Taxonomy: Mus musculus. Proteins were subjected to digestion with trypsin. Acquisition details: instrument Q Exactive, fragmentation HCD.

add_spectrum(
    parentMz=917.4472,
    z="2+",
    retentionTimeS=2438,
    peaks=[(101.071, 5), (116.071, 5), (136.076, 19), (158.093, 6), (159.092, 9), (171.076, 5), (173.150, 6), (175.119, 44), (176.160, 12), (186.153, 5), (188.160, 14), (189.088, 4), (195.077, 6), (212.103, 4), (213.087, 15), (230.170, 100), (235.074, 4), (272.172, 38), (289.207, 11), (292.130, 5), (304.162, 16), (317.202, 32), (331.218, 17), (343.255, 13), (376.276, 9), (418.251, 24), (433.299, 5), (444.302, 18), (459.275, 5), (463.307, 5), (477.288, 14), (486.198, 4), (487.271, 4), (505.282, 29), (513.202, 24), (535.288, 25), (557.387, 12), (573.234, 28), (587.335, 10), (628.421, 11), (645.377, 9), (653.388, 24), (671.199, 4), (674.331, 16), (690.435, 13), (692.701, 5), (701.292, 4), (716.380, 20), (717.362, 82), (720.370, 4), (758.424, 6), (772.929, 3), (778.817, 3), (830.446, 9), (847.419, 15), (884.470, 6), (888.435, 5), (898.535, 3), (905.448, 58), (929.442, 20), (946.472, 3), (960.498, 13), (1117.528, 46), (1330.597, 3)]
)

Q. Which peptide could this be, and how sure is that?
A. [TMT6plex]-STSPDPDWSSQLER
Chance of being right: 99%

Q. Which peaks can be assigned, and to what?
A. y1 175.119, y2 304.162, y7 905.448, y9 1117.528, b1 317.202, b2 418.251, b3 505.282, b5 717.362, b7 929.442, y1-17 158.093, b3-18 487.271, a1 289.207, a3 477.288, internal TS-18 171.076, internal TS 189.088, internal PD 213.087, internal PDWS 486.198, internal PDWSS 573.234, internal PDWSSQ 701.292, imm(Q) 101.071, imm(W) 159.092, whole tag 230.170